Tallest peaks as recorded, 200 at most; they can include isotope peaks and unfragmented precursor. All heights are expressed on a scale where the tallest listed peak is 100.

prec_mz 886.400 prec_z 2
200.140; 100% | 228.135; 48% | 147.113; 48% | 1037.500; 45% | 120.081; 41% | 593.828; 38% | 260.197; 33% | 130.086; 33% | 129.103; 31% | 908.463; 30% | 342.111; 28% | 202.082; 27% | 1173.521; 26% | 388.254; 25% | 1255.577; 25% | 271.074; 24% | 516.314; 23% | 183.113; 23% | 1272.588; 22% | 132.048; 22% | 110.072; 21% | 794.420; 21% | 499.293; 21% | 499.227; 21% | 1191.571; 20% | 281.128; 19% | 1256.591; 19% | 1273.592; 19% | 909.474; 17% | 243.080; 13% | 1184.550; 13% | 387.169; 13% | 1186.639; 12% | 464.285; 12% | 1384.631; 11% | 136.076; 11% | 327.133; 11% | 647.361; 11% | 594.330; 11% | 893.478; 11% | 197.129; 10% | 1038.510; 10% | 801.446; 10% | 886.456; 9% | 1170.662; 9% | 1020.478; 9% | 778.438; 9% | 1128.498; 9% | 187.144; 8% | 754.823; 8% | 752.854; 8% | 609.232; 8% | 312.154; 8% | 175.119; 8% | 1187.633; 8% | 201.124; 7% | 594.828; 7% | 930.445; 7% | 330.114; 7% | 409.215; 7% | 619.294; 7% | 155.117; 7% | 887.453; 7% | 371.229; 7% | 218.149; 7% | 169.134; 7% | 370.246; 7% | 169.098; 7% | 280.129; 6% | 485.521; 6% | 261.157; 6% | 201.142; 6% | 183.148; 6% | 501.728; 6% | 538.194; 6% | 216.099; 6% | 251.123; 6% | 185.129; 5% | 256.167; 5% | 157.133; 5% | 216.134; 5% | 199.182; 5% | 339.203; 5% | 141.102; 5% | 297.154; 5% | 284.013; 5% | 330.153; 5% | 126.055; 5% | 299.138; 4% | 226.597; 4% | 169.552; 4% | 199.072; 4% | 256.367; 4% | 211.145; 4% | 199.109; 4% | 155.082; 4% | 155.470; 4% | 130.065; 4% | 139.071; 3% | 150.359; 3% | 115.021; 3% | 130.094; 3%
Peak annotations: 120.081 [F immonium], 129.103 [y1-H2O], 130.086 [y1-NH3], 147.113 [y1], 200.140 [a2], 201.142 [a2 13C], 228.135 [b2], 260.197 [y2], 370.246 [y3-H2O], 371.229 [y3-NH3], 388.254 [y3], 499.293 [y4-NH3], 516.314 [y4], 538.194 [int(M[Oxidation]ENF)], 619.294 [y10-H2O(2+)], 647.361 [y5], 794.420 [y6], 908.463 [y7], 909.474 [y7 13C], 1020.478 [y8-NH3], 1037.500 [y8], 1038.510 [y8 13C], 1184.550 [y9], 1255.577 [y10], 1256.591 [y10 13C], 1384.631 [y11]
First choice: NLC[Carbamidomethyl]EAM[Oxidation]ENFMQQLK
ID confidence: 0.99
Calculated monoisotopic mass: 1770.7739 Da | Bonds covered: 12 of 13 | Protein's organism: Homo sapiens | Measured neutral mass: 1770.785 Da

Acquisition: Sample: Homo sapiens. The peptides result from digestion with trypsin. Fragmentation method: HCD.